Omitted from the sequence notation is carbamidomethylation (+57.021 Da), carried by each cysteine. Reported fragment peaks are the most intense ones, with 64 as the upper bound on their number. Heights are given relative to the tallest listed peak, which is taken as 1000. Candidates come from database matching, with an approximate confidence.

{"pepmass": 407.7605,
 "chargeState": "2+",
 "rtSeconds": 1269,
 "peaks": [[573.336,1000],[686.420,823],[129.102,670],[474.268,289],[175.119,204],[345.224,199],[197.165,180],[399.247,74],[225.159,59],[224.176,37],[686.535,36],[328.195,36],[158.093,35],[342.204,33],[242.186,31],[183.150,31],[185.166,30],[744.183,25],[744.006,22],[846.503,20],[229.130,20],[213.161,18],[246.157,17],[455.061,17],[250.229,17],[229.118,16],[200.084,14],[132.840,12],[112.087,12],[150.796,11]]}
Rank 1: KLVEVAR
Est. probability: 99%
PTMs: none; Elemental formula: C36H67N11O10; Monoisotopic mass: 813.5072 Da; Precursor error: -1.0 ppm; Share of listed intensity explained: 74%; Protein match: Methionine aminopeptidase 1D, mitochondrial (METAP1D, Q6UB28)
Fragment ions:
112.087  immonium R-NH3
158.093  y1-NH3
175.119  y1
185.166  int(LV-CO)
213.161  int(LV)
224.176  b2-H2O
225.159  b2-NH3
229.118  int(VE)
229.130  y2-NH3
242.186  b2
246.157  y2
328.195  y3-NH3
342.204  int(LVE)
345.224  y3
399.247  prec-NH3(2+)
474.268  y4
573.336  y5
686.420  y6

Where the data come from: Sampled organism(s): Homo sapiens. Protease for the digest: trypsin. Fragmented using HCD.